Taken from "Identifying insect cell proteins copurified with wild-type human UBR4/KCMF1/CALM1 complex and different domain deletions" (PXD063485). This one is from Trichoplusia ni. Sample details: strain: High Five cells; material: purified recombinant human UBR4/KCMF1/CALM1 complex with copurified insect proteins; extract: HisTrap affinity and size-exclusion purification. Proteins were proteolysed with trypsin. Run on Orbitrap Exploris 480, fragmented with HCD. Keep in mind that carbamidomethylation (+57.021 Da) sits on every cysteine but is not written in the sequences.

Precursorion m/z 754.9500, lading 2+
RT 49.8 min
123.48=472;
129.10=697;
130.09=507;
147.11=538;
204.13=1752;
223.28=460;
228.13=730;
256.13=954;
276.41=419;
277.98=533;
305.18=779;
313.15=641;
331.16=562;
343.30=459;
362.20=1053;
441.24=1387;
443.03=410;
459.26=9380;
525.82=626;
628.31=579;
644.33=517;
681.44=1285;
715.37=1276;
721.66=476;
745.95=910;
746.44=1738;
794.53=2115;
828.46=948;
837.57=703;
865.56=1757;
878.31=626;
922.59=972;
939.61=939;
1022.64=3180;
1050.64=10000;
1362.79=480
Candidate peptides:
1) IAGRAVLLAGQPGTGK | 85%
2) IAGRAVLIAGQPGTGK | 15%
The I/L forms fit the peaks equally well.
Mods: none | Bonds covered: 9 of 15 | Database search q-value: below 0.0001 | Measured neutral mass: 1507.885 Da
What each peak is, assuming the first: 129.10 -> y1-H2O | 130.09 -> y1-NH3 | 147.11 -> y1 | 204.13 -> y2 | 256.13 -> internal-PGT | 305.18 -> y3 | 313.15 -> internal-PGTG | 362.20 -> y4 | 441.24 -> y5-H2O | 459.26 -> y5 | 525.82 -> b11^2 | 644.33 -> y7 | 681.44 -> b7 | 715.37 -> y8 | 745.95 -> parent-H2O^2 | 746.44 -> parent-NH3^2 | 794.53 -> b8 | 828.46 -> y9 | 837.57 -> a9 | 865.56 -> b9 | 922.59 -> b10 | 1022.64 -> a11 | 1050.64 -> b11 | 1362.79 -> b15